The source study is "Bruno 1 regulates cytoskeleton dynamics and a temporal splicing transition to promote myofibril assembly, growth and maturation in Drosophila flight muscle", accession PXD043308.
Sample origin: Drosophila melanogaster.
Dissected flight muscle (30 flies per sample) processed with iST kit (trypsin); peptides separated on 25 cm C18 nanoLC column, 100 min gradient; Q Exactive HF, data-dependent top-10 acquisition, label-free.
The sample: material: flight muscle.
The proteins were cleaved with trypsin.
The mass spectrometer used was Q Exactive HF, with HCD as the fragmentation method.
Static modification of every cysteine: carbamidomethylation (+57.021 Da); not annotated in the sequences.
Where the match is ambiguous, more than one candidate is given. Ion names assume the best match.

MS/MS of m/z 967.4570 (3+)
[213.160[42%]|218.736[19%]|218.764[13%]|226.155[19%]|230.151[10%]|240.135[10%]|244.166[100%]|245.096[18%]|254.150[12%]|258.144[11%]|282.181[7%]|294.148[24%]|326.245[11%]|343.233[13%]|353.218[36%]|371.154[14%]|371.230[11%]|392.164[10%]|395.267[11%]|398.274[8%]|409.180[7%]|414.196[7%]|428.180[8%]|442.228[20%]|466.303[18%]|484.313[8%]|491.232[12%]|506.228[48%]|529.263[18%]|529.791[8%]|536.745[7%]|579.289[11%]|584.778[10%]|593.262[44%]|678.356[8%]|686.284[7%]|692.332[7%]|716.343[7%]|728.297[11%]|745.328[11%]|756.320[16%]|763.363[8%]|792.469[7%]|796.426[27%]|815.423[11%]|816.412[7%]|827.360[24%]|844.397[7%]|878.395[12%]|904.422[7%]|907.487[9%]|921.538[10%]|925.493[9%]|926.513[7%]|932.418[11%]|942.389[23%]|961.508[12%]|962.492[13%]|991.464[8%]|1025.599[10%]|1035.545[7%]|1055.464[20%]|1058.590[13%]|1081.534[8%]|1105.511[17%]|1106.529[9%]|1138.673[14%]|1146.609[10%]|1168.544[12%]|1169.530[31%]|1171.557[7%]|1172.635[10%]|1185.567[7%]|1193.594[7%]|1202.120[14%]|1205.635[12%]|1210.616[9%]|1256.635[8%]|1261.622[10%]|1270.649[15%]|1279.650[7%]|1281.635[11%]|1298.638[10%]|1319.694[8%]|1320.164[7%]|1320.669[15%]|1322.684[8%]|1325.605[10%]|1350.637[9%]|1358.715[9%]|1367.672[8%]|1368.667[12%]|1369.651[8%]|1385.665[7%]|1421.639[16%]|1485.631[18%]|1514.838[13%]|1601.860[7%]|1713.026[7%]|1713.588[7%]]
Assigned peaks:
294.148  y_2+
409.180  y_3+
506.228  y_4+
593.262  y_5+
756.320  y_6+
827.360  y_7+
942.389  y_8+
1055.464  y_9+
1169.530  y_10+
1325.605  y_12+
1485.631  y_13+
213.160  b_2+
326.245  b_3+
484.313  b_5+
925.493  b_10+
230.151  y_2-CH4SO+
442.228  y_4-CH4SO+
529.263  y_5-CH4SO+
763.363  y_7-CH4SO+
878.395  y_8-CH4SO+
1105.511  y_10-CH4SO+
1421.639  y_13-CH4SO+
395.267  b_4-H2O+
466.303  b_5-H2O+
907.487  b_10-H2O+
1298.638  b_13-H2O+
371.154  int PSAD
392.164  int PM(ox)F
414.196  int NLDA
491.232  int PM(ox)FV
First choice: VIISAPSADAPM(ox)FVCGVNLDAYSPDM(ox)K (prob. 0.99)
Modifications: oxidation on M12 and oxidation on M26; Molecular formula: C126H198N30O42S3; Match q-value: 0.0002; Taxon: Drosophila melanogaster; Precursor neutral mass: 2899.349 Da; Order taken from the database: V1-I2, S4-A5, P6-A10, P11-V14, G16-V17, M26-K27